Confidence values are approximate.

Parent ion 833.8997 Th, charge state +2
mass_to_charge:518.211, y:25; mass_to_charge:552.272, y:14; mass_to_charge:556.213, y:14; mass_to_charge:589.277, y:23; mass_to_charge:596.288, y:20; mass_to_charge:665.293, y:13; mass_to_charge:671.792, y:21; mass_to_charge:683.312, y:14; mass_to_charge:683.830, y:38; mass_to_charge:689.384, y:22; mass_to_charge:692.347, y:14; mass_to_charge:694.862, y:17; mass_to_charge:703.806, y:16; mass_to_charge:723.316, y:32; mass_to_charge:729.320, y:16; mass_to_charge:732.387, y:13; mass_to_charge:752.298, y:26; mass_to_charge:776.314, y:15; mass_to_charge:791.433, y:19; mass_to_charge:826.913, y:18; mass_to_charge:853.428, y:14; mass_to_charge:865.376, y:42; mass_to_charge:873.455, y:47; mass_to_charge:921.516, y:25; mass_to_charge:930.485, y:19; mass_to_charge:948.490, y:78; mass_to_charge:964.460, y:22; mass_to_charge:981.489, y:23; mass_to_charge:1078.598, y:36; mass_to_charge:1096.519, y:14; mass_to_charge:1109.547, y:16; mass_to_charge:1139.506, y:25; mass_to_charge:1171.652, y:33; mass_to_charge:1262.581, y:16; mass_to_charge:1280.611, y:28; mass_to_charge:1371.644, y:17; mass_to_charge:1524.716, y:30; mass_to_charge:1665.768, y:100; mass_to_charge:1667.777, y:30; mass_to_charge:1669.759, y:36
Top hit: ESAVGQM[Oxidation]GW[Oxidation]SGGLSLR
Confidence: outside chance
Marked peaks:
ion	m/z
y7	689.384
b8	776.314
y8-H2O	873.455
y9-H2O	930.485
y9	948.490
y12-H2O	1262.581
y12	1280.611

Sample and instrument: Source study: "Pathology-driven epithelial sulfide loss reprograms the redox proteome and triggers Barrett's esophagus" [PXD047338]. The sample originates from Homo sapiens. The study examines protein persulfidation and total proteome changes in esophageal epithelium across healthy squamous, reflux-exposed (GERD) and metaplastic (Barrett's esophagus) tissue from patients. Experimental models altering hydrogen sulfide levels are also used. Digestion of the proteins employed trypsin. Recorded on timsTOF Pro 2.